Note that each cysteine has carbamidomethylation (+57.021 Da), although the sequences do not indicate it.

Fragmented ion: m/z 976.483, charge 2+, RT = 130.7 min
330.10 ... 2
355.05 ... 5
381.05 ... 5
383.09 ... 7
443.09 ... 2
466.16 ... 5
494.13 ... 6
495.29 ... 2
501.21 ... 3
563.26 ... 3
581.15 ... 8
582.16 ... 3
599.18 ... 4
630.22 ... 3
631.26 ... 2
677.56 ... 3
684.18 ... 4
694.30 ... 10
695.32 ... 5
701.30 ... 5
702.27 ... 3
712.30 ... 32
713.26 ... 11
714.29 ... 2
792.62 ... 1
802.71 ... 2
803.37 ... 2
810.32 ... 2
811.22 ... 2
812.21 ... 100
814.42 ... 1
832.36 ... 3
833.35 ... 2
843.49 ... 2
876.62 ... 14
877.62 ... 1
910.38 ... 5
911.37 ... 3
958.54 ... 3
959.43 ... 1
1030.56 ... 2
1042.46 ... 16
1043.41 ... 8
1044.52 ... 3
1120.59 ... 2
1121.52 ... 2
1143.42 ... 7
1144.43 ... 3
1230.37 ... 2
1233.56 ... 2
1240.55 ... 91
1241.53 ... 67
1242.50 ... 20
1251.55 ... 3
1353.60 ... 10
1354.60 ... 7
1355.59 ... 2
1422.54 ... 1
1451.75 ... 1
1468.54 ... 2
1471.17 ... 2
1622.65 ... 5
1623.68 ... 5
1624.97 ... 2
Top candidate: SIEPGDIPTPLMAEYYR
Match confidence: 0.99
Modifications: none
Theoretical neutral mass: 1950.9397 Da
Protein's organism: Escherichia coli
Residues whose order the peaks leave open: S1-I2, P4-D6, P10-L11, Y15-R17
Fragment assignments: y3 = 501.21; y4 = 630.22; y5 = 701.30; y6 = 832.36; y8 = 1042.46; y9 = 1143.42; y10 = 1240.55; y11 = 1353.60; y14 = 1622.65; y14^2 = 812.21; y15^2 = 876.62; b3 = 330.10; b6 = 599.18; b7 = 712.30; b9 = 910.38; b11 = 1120.59; b12 = 1251.55; y9-H2O^2 = 563.26; b5-H2O = 466.16; b6-H2O = 581.15; b7-H2O = 694.30; b12-H2O = 1233.56; y4 M+1 = 631.26; b7-H2O M+1 = 695.32; b7 M+1 = 713.26; b9 M+1 = 911.37; y8 M+1 = 1043.41; y9 M+1 = 1144.43; y10 M+1 = 1241.53; y11 M+1 = 1354.60; y14 M+1 = 1623.68

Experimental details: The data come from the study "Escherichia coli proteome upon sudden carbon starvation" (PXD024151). Taxon: Escherichia coli. Experimental condition: material: cells. Protease used: trypsin. The instrument in this experiment was LTQ Orbitrap Elite; ions were fragmented by CID. Fragment tolerance: 0.5 m/z.